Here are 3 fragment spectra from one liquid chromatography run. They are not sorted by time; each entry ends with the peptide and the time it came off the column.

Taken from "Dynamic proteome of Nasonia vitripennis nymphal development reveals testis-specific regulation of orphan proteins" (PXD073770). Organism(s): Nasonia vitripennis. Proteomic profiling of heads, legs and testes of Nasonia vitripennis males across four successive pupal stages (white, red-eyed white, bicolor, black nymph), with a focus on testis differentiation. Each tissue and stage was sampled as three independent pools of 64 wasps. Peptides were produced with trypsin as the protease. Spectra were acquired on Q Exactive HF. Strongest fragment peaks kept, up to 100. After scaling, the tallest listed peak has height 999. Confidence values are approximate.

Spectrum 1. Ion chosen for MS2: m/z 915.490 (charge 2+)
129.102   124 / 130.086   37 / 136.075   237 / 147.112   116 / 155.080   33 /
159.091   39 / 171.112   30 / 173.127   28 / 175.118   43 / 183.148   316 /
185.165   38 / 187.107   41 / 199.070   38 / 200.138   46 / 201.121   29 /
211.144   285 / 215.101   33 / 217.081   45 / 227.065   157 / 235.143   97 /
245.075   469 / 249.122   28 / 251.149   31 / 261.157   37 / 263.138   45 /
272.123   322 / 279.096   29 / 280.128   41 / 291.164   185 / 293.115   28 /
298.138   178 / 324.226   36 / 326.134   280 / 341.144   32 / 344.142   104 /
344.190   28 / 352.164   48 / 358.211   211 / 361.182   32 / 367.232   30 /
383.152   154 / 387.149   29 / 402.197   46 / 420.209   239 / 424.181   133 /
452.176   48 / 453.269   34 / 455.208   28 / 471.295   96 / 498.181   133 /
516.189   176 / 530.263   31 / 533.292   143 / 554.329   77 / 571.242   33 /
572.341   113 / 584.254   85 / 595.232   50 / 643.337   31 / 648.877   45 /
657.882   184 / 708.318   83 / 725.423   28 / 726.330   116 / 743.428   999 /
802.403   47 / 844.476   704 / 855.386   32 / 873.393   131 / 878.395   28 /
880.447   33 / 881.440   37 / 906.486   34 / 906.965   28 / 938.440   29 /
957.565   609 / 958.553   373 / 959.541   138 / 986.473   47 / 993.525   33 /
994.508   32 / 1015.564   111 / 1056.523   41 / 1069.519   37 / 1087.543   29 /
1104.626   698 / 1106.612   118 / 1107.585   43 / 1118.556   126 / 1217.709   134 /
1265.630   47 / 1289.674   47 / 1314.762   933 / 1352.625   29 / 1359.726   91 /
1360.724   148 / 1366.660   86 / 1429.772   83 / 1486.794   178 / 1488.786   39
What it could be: {"EDVGDPLFLTPLIESGK": "very likely"}
Annotated peaks: y1-H2O 129.102, y1-NH3 130.086, y1 147.112, int PL-CO 183.148, y2-NH3 187.107, int PL 211.144, int DV 215.101, a2 217.081, b2-H2O 227.065, b2 245.075, int LF 261.157, int DVG 272.123, y3 291.164, int PLI 324.226, b3-H2O 326.134, b3 344.142, int PLF 358.211, b4-H2O 383.152, int DVGD 387.149, y4-H2O 402.197, y4 420.209, int PLIE 453.269, int PLFL 471.295, b5-H2O 498.181, b5 516.189, y5 533.292, int PLFLT 572.341, b6-H2O 595.232, y12-H2O^2+ 648.877, y12^2+ 657.882, b7-H2O 708.318, y7-H2O 725.423, b7 726.330, y7 743.428, y8 844.476, b8-H2O 855.386, b8 873.393, prec-H2O^2+ 906.486, prec-NH3^2+ 906.965, y9 957.565, b9 986.473, b10-H2O 1069.519, b10 1087.543, y10 1104.626, y11 1217.709, y12 1314.762, y13 1429.772, y14 1486.794
tR = 86.1 min

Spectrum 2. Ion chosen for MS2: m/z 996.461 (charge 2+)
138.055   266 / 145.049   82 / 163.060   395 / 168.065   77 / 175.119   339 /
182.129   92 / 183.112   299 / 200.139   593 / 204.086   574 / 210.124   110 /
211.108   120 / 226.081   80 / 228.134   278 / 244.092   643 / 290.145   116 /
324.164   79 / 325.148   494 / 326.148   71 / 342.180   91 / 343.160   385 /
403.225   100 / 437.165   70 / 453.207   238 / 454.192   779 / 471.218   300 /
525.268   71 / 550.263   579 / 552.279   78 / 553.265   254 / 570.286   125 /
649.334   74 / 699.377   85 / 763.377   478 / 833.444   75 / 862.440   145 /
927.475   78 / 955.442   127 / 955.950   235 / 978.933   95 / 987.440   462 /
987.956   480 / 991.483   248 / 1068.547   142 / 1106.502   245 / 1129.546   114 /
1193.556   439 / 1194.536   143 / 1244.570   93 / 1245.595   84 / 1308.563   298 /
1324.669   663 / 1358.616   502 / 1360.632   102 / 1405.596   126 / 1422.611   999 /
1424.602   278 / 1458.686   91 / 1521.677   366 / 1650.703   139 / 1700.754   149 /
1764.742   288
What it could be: {"QVNEVNDSDEVNVM(+15.99)IDR": "very likely"}
Annotated peaks: y1 175.119, a2 200.139, b2-H2O 210.124, b2-NH3 211.108, int NE-H2O 226.081, b2 228.134, int NE 244.092, y2 290.145, b3-H2O 324.164, b3-NH3 325.148, b3 342.180, int VNE 343.160, y3 403.225, b4-H2O 453.207, b4-NH3 454.192, b4 471.218, y4 550.263, b5-H2O 552.279, b5-NH3 553.265, b5 570.286, y5 649.334, y6-CH4SO 699.377, y6 763.377, y7 862.440, prec-H2O^2+ 987.440, prec-NH3^2+ 987.956, y8 991.483, y9 1106.502, y10-CH4SO 1129.546, y10 1193.556, y11-CH4SO 1244.570, y11 1308.563, y12-CH4SO 1358.616, y12-NH3 1405.596, y12 1422.611, b13-H2O 1424.602, y13 1521.677, y14 1650.703, y15 1764.742
tR = 46.8 min

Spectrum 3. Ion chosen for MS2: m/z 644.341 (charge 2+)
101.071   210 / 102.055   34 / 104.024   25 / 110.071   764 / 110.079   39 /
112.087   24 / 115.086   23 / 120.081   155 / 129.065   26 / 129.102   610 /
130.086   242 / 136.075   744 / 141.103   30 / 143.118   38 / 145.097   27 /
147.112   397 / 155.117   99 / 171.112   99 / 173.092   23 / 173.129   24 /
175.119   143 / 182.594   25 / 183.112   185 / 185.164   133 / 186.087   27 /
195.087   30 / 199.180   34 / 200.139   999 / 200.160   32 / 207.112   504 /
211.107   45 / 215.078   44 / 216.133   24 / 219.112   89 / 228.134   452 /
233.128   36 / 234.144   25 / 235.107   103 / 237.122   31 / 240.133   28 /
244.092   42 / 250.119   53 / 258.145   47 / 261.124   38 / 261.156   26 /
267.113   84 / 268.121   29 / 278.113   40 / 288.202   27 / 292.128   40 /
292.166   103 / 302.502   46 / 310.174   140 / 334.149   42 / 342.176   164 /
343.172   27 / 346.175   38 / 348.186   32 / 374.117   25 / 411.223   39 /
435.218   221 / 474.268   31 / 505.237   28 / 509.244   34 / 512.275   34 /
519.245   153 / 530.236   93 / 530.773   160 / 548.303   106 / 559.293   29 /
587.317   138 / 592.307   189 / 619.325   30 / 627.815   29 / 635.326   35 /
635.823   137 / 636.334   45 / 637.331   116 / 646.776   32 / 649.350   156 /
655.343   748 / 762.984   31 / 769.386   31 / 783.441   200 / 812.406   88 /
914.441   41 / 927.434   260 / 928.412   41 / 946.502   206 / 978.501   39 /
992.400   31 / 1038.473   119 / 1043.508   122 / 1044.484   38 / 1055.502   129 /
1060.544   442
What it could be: {"NLNYKPFTYK": "near certain"}
Annotated peaks: F immonium 120.081, y1-H2O 129.102, y1-NH3 130.086, Y immonium 136.075, y1 147.112, a2 200.139, b2-NH3 211.107, b2 228.134, int NY-CO 250.119, int NY 278.113, y2-H2O 292.166, y2 310.174, b3 342.176, int PFT 346.175, y3 411.223, int KPFT 474.268, b4 505.237, y8^2+ 530.773, y9^2+ 587.317, prec-H2O^2+ 635.326, prec-NH3^2+ 635.823, y5-H2O 637.331, y5 655.343, y6 783.441, y7 946.502, b8 978.501, y8-NH3 1043.508, y8 1060.544
tR = 40.8 min